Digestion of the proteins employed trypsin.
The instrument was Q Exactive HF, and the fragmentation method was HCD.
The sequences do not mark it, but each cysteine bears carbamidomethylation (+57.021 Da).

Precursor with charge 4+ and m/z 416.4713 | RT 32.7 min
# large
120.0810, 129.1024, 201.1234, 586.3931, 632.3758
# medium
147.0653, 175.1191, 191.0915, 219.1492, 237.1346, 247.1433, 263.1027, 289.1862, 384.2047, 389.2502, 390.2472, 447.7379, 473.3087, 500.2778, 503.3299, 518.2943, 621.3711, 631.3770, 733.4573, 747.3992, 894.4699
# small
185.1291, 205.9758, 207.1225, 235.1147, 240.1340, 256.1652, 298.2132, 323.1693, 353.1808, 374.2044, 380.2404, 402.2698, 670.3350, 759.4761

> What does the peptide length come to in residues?
The peptide is 15 residues long.

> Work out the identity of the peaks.
ion	m/z
y1	175.1191
y3	390.2472
y4	503.3299
y5	632.3758
y6	747.3992
y6 2+	374.2044
y7	894.4699
y7 2+	447.7379
b2	237.1346
b3	384.2047
b7	670.3350
Imm-F	120.0810

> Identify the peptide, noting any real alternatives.
- VHFATGGVFDEISKR [high]

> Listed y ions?
y1, y3, y4, y5, y6 and y7.

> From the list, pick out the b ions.
b2, b3 and b7.